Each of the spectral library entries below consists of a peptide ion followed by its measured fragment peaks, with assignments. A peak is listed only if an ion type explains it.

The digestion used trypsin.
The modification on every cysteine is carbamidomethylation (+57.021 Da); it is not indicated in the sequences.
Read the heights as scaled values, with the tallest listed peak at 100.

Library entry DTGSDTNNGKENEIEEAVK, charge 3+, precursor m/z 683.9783
147.114 15 y1
189.087 99 a2
199.072 38 b2-18
217.083 55 b2
246.181 9 y2
256.093 32 b3-18
259.092 5 int(EE)
317.219 17 y3
343.122 5 b4-18
361.133 4 b4
446.264 18 y4
575.308 36 y5
623.323 7 y11(2+)
680.340 5 y12(2+)
688.384 20 y6
737.364 13 y13(2+)
787.898 25 y14(2+)
817.437 6 y7
845.412 27 y15(2+)
880.400 9 y16-17(2+)
888.906 26 y16(2+)
908.425 15 y17-18(2+)
908.913 33 y17-17(2+)
917.430 100 y17(2+)
931.473 19 y8
1060.526 37 y9
1245.642 14 y11
Conf.: firm, 99%

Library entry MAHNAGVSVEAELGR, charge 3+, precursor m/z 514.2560
110.072 21 H immonium
158.093 5 y1-17
159.113 26 int(VS-28)
173.092 4 int(EA-28)
175.120 8 y1
183.077 3 int(EA-18)
187.108 8 int(VS)
201.087 4 int(EA)
201.124 6 int(VE-28)
209.104 5 int(AH)
215.114 5 y2-17
229.118 7 int(VE)
232.141 25 y2
252.109 3 int(HN)
328.198 4 y3-17
340.143 8 b3
345.225 40 y3
375.670 6 b8-18(2+)
380.167 3 int(HNAG)
384.675 5 b8(2+)
454.188 8 b4
456.257 6 y4-18
474.268 35 y4
525.224 13 b5
545.305 92 y5
565.216 4 b6-17
582.246 29 b6
653.321 7 a7
656.337 20 y6-18
674.348 100 y6
681.314 23 b7
750.336 45 b8-18
768.348 25 b8
773.416 17 y7
849.405 10 b9-18
860.449 16 y8
867.412 5 b9
Conf.: firm, 99%

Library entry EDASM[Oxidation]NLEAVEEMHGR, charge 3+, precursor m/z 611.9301
175.120 6 y1
200.140 13 int(NL-28)
215.139 5 int(LE-28)
217.064 7 int(SM[Oxidation]-18)
217.083 10 a2
227.066 20 b2-18
228.135 14 int(NL)
232.141 26 y2
235.075 11 int(SM[Oxidation])
243.135 7 int(LE)
245.078 22 b2
262.085 10 int(M[Oxidation]N)
298.103 9 b3-18
306.141 7 y5-18(2+)
314.172 7 int(LEA)
349.116 16 int(SM[Oxidation]N)
357.180 8 int(NLE)
369.200 32 y3
370.662 14 y6-18(2+)
375.171 7 int(M[Oxidation]NL)
379.668 9 y6(2+)
385.136 13 b4-18
428.215 6 int(NLEA)
429.200 11 y7(2+)
464.718 14 y8(2+)
500.240 37 y4
520.236 14 y9-18(2+)
529.241 18 y9(2+)
532.172 6 b5-18
585.783 11 y10(2+)
629.284 45 y5
634.297 6 y11-17(2+)
642.804 16 y11(2+)
646.209 7 b6-18
716.323 9 y12(2+)
740.311 10 y6-18
741.299 9 y6-17
758.325 100 y6
759.834 8 y13(2+)
795.357 7 y14(2+)
857.396 41 y7
928.432 58 y8
1039.463 7 y9-18
1057.476 47 y9
1170.558 9 y10
1284.592 6 y11
Conf.: firm, 99%